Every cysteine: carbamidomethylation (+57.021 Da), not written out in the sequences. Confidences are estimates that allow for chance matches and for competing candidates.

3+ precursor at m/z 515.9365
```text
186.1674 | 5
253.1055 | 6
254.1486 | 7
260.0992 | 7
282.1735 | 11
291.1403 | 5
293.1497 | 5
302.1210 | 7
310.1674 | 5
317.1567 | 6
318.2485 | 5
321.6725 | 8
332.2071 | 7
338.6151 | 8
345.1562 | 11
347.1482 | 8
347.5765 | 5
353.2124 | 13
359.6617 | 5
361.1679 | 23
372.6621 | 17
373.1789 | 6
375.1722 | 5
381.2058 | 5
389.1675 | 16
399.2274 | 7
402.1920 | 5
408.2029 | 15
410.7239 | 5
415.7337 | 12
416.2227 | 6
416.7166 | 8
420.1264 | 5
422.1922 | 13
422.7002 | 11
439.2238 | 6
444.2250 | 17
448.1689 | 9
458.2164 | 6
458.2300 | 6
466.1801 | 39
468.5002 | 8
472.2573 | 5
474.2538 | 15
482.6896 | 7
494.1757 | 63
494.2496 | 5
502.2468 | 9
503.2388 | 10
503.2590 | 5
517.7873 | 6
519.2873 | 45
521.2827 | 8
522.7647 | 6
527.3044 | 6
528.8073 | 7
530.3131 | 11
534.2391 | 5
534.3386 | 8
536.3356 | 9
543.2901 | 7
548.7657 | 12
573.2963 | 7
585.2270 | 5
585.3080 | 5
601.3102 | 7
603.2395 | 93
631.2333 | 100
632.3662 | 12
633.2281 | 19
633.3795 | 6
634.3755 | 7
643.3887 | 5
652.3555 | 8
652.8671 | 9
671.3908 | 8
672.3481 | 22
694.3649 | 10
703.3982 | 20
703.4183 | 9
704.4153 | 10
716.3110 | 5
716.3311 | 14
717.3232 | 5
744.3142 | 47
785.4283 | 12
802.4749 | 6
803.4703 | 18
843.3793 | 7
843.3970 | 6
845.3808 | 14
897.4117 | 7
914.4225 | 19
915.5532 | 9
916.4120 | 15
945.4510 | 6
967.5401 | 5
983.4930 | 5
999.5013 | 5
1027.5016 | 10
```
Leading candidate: E[-18.0106]MGGHHIVALCVLK
Conf.: 40%
Not ruled out: none close
Assignments: 345.1562 internal ALC, 372.6621 b7^2+, 422.1922 b8^2+, 444.2250 internal VALC, 466.1801 a5, 494.1757 b5, 519.2873 y4, 603.2395 a6, 631.2333 b6, 632.3662 y5, 652.3555 y12^2+, 703.4183 y6, 744.3142 b7, 802.4749 y7, 843.3970 b8, 914.4225 b9, 915.5532 y8, 999.5013 a10, 1027.5016 b10

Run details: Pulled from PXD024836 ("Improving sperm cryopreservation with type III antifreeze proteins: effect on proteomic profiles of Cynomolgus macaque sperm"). Conditions of this sample: organism: Macaca fascicularis; material: sperm. Cleavage enzyme: trypsin. Data were collected on timsTOF Pro.